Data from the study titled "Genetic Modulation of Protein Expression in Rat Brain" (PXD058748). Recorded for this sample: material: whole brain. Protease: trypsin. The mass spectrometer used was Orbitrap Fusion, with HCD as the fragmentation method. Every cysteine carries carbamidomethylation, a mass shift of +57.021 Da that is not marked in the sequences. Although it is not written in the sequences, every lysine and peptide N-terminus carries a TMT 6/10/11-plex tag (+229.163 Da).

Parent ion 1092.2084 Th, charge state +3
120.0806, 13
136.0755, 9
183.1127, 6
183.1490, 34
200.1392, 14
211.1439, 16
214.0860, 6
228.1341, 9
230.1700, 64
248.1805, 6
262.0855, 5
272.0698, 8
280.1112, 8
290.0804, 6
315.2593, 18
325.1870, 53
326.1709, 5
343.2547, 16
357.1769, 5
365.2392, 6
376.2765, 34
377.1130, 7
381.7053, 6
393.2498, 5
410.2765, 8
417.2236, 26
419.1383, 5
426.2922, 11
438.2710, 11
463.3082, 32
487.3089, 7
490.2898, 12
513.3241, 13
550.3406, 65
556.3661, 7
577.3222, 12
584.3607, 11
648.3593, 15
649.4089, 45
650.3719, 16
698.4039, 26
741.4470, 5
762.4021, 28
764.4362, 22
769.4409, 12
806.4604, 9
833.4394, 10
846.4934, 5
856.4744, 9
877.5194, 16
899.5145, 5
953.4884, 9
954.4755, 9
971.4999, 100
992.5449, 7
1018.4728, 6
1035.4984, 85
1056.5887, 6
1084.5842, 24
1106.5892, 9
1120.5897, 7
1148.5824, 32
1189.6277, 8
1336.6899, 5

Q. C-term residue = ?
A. Lysine [K].

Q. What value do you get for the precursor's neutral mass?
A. That works out to 3273.603 Da: (m/z − 1.00728) × 3.

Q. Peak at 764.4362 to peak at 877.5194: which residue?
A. The spacing of 113.0832 matches leucine or isoleucine (L/I), whose residue mass is 113.0841.

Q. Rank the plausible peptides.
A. LM[Oxidation]SANASDLPLNIECFM[Oxidation]NDLDVSSK
Confidence: near certain

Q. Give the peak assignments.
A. 376.2765: y1, 463.3082: y2, 550.3406: y3, 649.4089: y4, 764.4362: y5, 877.5194: y6, 992.5449: y7, 1106.5892: y8, 343.2547: b1, 490.2898: b2, 577.3222: b3, 648.3593: b4, 762.4021: b5, 833.4394: b6, 1035.4984: b8, 1148.5824: b9, 1189.6277: y9-CH4SO, 1336.6899: y10-CH4SO, 426.2922: b2-CH4SO, 513.3241: b3-CH4SO, 584.3607: b4-CH4SO, 698.4039: b5-CH4SO, 769.4409: b6-CH4SO, 856.4744: b7-CH4SO, 971.4999: b8-CH4SO, 1018.4728: b8-NH3, 1084.5842: b9-CH4SO, 315.2593: a1, 1120.5897: a9, 183.1490: int LP-CO, 200.1392: int LN-CO, 211.1439: int LP, 228.1341: int LN, 262.0855: int M[Oxidation]N, 272.0698: int EC-H2O, 290.0804: int EC, 325.1870: int PLN, 326.1709: int DLP, 357.1769: int NIE, 377.1130: int M[Oxidation]ND, 438.2710: int LPLN, 120.0806: immonium F, 230.1700: tag ion

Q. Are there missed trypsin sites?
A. Count: 0.

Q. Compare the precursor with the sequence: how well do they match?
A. Error in ppm: +1.9 (calculated m/z 1092.2064).

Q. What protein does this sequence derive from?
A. Heat shock 70 kDa protein 4L (Hspa4l, F7F2F3), residues 455 to 479.

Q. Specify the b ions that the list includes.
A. b1, b2, b3, b4, b5, b6, b8 and b9.